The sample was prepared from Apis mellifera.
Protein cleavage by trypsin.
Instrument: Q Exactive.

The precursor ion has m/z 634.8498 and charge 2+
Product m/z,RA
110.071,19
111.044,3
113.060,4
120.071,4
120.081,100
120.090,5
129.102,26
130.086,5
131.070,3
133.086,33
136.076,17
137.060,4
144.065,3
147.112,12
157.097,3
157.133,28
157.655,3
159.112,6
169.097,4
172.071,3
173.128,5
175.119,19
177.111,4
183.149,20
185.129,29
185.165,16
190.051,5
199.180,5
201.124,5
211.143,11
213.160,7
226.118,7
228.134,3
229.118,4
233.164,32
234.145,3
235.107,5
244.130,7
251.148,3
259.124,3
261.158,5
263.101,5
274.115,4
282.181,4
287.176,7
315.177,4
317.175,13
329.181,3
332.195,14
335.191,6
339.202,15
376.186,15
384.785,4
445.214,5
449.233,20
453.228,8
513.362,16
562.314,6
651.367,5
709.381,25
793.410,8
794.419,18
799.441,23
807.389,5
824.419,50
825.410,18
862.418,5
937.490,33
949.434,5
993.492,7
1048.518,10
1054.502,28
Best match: LAFIDFLNTSK, secure
Calculated mass: 1267.6812 Da
Precursor error: +3.0 ppm
Explained intensity: 44%
Bonds covered: 9 of 10
Organism: Apis mellifera
Peaks accounted for: 120.081 immonium F | 129.102 y1-H2O+ | 130.086 y1-NH3+ | 147.112 y1+ | 157.133 a2+ | 185.129 b2+ | 234.145 y2+ | 329.181 int LNT | 332.195 b3+ | 335.191 y3+ | 376.186 int FID | 449.233 y4+ | 562.314 y5+ | 709.381 y6+ | 807.389 y7-NH3+ | 824.419 y7+ | 937.490 y8+